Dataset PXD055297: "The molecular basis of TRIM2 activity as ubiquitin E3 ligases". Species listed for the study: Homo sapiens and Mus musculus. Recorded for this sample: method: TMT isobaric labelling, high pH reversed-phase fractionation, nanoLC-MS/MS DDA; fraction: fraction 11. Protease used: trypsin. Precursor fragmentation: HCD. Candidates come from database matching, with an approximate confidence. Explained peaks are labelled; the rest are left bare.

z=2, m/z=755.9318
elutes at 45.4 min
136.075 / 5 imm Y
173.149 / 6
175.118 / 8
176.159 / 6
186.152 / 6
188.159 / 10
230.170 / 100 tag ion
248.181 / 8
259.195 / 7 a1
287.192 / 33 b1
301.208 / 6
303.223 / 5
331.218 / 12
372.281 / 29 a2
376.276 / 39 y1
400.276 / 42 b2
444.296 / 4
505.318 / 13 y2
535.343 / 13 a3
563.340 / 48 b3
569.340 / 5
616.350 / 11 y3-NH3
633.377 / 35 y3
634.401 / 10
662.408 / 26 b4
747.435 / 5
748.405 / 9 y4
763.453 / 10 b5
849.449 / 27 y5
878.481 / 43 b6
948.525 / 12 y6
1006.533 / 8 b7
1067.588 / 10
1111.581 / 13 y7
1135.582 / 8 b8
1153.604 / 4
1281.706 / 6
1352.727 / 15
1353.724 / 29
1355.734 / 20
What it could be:
1) [TMT6plex]-GLYVTDQEK[TMT6plex] 99%
Monoisotopic mass: 1509.8445 Da | Explained intensity: 75% | Measured neutral mass: 1509.849 Da | Stretches of unproven order: none